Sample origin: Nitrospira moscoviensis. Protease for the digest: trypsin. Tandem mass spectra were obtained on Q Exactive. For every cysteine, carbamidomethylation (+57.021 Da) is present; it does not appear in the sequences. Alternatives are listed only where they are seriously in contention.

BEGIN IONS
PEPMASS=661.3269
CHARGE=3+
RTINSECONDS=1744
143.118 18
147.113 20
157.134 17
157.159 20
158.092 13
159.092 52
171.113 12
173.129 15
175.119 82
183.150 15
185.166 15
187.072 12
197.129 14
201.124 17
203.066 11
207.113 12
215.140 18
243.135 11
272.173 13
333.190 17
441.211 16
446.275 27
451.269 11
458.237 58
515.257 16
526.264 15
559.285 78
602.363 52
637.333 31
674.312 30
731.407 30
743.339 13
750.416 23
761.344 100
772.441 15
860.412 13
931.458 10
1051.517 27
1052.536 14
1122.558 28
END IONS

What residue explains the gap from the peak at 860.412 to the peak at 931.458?
Measured gap 71.046 versus residue mass 71.037: a match to alanine (A).

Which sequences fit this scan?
{"LSIHGELWDAVSDTPADR": "99%"}

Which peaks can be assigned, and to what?
143.118 internal-AV-CO, 158.092 y1-NH3, 159.092 W immonium, 171.113 internal-AV, 173.129 a2, 175.119 y1, 187.072 internal-GE, 201.124 b2, 203.066 internal-SD, 215.140 internal-EL-CO, 243.135 internal-EL, 441.211 y4-NH3, 451.269 b4, 458.237 y4, 526.264 b9(2+), 559.285 y5, 637.333 b6, 674.312 y6, 743.339 y7-H2O, 750.416 b7, 761.344 y7, 860.412 y8, 931.458 y9, 1051.517 b9, 1122.558 b10

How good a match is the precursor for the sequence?
By calculation the m/z is 661.3253, which means an error of +2.4 ppm.